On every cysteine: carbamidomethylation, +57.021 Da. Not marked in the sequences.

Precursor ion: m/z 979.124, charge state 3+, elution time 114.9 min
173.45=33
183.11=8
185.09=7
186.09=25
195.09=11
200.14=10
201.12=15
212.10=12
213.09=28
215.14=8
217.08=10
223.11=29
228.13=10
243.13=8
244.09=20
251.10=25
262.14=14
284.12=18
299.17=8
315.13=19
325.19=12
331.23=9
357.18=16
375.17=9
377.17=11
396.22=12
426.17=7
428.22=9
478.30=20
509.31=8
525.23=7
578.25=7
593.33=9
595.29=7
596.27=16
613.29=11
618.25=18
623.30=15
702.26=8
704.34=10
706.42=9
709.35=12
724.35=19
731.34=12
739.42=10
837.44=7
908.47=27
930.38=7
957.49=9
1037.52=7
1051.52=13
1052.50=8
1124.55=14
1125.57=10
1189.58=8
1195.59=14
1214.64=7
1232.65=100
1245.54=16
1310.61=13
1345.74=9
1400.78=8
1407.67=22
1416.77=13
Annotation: 331.23 [y3+], 478.30 [y4+], 593.33 [y5+], 706.42 [y6+], 908.47 [y8+], 1037.52 [y9+], 1124.55 [y10+], 1195.59 [y11+], 1310.61 [y12+], 1407.67 [y13+], 704.34 [y13++], 251.10 [b2+], 223.11 [a2+], 284.12 [internal PDA], 357.18 [internal NEL], 375.17 [internal PYN], 618.25 [internal PYNNE], 731.34 [internal PYNNEL]
Sequence: SYAPYNNELLSEFPDASESDIDFAIK [90%]
Modifications: none
Chemical formula: C132H191N29O47
Share of listed intensity explained: 31%
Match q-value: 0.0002
From protein: Aldehyde dehydrogenase (NAD) family protein (aldA, D5RD92)
Residues the ladder does not order: S1-Y2, A3-F13, S19-D20, A24-K26

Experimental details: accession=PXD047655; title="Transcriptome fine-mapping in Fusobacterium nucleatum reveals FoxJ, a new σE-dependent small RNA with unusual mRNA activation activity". The sample under study is from Fusobacterium nucleatum subsp. nucleatum ATCC 23726. The sample: strain: ATCC 23726; material: cells; genome: NZ_CP028109.1. Protein digestion was performed with trypsin. How were the spectra acquired? On Orbitrap Fusion, using HCD.